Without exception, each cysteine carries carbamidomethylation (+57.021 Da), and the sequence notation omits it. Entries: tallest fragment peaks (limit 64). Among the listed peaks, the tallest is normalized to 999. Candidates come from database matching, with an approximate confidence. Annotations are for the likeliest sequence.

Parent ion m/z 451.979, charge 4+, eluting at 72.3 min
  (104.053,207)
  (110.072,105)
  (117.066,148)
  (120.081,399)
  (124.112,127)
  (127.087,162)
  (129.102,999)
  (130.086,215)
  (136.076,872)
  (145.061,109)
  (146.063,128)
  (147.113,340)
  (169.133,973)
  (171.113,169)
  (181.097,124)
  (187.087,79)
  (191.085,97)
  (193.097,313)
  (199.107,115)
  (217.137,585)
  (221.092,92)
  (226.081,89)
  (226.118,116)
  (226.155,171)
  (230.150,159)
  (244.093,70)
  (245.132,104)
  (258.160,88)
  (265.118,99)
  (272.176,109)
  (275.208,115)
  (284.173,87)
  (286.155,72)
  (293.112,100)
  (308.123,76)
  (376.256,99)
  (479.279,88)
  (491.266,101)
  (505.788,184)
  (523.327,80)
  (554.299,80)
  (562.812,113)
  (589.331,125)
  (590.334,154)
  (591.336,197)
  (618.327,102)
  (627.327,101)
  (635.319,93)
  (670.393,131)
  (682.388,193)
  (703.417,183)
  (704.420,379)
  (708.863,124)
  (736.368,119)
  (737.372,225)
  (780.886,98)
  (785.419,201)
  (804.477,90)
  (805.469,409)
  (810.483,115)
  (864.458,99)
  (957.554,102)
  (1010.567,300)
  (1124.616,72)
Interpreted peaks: 147.113 = y1 | 275.208 = y2 | 376.256 = y3 | 523.327 = y4 | 670.393 = y5 | 785.419 = y6 | 1010.567 = y8 | 505.788 = y8^2 | 1124.616 = y9 | 562.812 = y9^2 | 627.327 = y10^2 | 708.863 = y11^2 | 737.372 = y12^2 | 780.886 = y13^2 | 245.132 = b2 | 129.102 = y1-H2O | 130.086 = y1-NH3 | 554.299 = y9-NH3^2 | 618.327 = y10-H2O^2 | 217.137 = a2 | 308.123 = internal SGY | 635.319 = internal PKDFF | 736.368 = internal PKDFFT | 104.053 = imm(M) | 120.081 = imm(F) | 136.076 = imm(Y)
Call: IMSGYENPKDFFTKK (near certain)
Matched intensity: 50%
Bonds covered: 12 of 14
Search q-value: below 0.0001
Protein: Phosphoenolpyruvate synthase (ppsA, A0AAI8QG50)
Position in protein: 557-571
Species: Helicobacter cinaedi
Order not fixed by the main ion series: I1-M2, P8-K9

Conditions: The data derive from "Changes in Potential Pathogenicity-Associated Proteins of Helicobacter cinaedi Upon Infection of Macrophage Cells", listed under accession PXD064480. Species of origin: Helicobacter cinaedi CCUG 18818 = ATCC BAA-847. Bacterial cells lysed in SDS/urea, reduced with DTT, alkylated with iodoacetamide, trypsin digested, StageTip desalted; nanoLC on 50 cm C18 column, Q Exactive HF-X DDA top-15 HCD; Mascot and X! Tandem search. Experimental condition: strain: ATCC BAA-847. The proteins had been digested by trypsin.